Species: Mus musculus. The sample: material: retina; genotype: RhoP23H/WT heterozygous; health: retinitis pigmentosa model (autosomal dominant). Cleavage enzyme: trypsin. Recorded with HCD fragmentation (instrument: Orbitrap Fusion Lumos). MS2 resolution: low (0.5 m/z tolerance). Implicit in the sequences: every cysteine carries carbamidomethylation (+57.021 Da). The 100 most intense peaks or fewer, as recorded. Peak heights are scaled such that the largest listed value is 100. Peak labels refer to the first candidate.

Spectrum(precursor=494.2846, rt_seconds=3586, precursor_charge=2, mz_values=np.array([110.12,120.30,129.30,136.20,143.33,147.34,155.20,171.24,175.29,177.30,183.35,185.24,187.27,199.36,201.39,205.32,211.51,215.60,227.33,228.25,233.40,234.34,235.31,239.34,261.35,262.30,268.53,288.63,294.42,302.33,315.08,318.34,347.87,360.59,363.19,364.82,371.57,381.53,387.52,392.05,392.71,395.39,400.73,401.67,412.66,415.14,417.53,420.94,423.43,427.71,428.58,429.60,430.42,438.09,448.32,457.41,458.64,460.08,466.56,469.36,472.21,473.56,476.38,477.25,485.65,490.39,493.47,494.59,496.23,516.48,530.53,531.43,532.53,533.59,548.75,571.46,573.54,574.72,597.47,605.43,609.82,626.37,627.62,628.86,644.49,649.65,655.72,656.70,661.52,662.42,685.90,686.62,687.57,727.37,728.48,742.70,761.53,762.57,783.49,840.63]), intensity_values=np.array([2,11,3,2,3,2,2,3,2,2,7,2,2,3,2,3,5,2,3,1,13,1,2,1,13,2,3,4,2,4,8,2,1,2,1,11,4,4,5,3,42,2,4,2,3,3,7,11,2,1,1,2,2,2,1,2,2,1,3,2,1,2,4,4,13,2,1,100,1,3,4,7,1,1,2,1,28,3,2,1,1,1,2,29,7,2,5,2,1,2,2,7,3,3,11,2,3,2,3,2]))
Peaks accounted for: 175.29 is y1+ +R | 417.53 is y3+ +EL | 516.48 is y4+ +V | 573.54 is y5+ +G | 686.62 is y6+ +L | 392.71 is y7++ +P | 840.63 is y8+ +G | 420.94 is y8++ | 205.32 is b2+ +FG | 302.33 is b3+ +P | 571.46 is b6+ +LGV | 187.27 is b2-H2O+ | 177.30 is a2+ | 485.65 is parent-H2O++ | 574.72 is y5+ 13C | 687.57 is y6+ 13C
Proposed sequence: FGPLGVELR (high)
Precursor mass error: -0.3 ppm | Intensity explained: 26% | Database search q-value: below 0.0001 | Protein match: DNA polymerase subunit gamma-2 (Polg2, Q9QZM2)